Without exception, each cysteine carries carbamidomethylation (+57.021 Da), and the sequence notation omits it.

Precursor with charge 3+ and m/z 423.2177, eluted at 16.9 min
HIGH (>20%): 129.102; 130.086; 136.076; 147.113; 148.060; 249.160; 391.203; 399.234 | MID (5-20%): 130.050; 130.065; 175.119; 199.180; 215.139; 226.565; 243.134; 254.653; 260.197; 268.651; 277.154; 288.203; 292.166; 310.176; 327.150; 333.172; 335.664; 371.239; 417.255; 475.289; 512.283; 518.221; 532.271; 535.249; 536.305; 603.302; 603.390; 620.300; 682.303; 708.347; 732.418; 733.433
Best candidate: RIEHEADELR
Certainty: highly likely, 90%
Competing matches: none
Mods: none
Chemical formula: C52H86N18O19
Precursor mass error: -0.3 ppm
Protein match: TIGR00153 family protein (Ferpe_1754, H9UE64)
Taxon: Fervidobacterium pennivorans
What each peak is: y1 = 175.119, b4²⁺ = 268.651, y2 = 288.203, b5²⁺ = 333.172, a3 = 371.239, b3 = 399.234, y4 = 532.271

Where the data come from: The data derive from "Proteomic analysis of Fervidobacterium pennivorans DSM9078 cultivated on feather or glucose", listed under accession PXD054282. The specimen is from Fervidobacterium pennivorans DSM 9078. The enzyme used for digestion was trypsin. The instrument used was Orbitrap Exploris 480.